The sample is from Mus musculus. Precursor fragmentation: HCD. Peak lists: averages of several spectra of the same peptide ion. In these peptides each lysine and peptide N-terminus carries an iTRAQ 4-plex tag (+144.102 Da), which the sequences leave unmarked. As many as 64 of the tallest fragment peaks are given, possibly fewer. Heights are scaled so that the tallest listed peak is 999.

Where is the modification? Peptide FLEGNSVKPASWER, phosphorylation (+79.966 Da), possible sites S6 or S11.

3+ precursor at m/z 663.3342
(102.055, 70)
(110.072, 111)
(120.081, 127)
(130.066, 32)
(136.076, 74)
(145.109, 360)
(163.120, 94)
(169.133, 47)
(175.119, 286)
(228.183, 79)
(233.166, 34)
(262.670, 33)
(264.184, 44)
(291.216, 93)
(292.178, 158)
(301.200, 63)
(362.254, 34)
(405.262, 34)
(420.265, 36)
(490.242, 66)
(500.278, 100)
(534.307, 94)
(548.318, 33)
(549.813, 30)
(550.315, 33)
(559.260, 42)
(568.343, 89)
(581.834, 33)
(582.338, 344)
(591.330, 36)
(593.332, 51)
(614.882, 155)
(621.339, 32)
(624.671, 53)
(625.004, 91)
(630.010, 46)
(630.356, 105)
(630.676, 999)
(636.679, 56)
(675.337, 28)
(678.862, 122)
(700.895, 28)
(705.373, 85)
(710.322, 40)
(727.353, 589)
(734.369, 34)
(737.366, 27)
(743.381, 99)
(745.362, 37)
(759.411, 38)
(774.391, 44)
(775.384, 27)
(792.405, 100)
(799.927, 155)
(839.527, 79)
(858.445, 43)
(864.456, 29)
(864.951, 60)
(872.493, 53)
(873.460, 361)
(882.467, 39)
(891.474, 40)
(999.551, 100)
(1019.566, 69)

What is seen for b8^2 at 582.338, b6 at 792.405 and b7 at 891.474 fits S11 and does not fit S6. Result: site S11, FLEGNSVKPAS[Phospho]WER.

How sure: very strong
Marked peaks:
- imm E, 102.055
- imm F, 120.081
- intact tag, 145.109
- y1, 175.119
- a1, 264.184
- b1, 292.178
- b2, 405.262
- y3, 490.242
- y7-H3PO4^2, 500.278
- b3, 534.307
- y8-H3PO4^2, 549.813
- y8-H3PO4^2 iso1, 550.315
- y4-H3PO4, 559.260
- b8^2, 582.338
- b4, 591.330
- y9-H3PO4^2, 593.332
- prec-H3PO4^3, 630.676
- y11-H3PO4^2, 678.862
- b11-H3PO4^2, 700.895
- b5, 705.373
- y6-H3PO4, 727.353
- y12-H3PO4^2, 743.381
- b6-H2O, 774.391
- b6-NH3, 775.384
- b6, 792.405
- y13-H3PO4^2, 799.927
- b13-H3PO4^2, 858.445
- b7-H2O, 873.460
- b7, 891.474
- y7-H3PO4, 999.551